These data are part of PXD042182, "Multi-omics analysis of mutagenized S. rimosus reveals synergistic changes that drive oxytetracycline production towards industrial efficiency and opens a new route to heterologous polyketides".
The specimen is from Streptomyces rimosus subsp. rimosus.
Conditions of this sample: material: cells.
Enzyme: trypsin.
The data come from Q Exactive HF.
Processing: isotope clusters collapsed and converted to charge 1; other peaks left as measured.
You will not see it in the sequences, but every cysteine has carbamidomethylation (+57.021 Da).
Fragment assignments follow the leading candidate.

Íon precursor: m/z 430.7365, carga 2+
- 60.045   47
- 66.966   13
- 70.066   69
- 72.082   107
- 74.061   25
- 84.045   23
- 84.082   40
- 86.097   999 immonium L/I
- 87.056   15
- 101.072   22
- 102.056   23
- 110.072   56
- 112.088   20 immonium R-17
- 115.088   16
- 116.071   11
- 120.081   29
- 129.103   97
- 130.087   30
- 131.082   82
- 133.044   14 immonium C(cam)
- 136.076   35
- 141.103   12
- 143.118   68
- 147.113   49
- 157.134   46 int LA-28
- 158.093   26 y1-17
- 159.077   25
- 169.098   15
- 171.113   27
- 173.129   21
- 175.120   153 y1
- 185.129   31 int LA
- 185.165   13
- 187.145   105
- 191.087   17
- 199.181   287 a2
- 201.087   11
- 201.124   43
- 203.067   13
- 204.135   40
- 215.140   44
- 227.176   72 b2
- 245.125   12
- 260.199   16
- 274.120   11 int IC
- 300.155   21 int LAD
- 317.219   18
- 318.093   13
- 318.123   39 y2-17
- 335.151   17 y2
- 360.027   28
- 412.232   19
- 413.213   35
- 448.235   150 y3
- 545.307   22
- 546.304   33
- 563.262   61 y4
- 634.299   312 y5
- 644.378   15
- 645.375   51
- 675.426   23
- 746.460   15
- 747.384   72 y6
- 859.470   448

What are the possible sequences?
LLADICR, near certain

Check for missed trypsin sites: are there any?
Missed cleavages: none.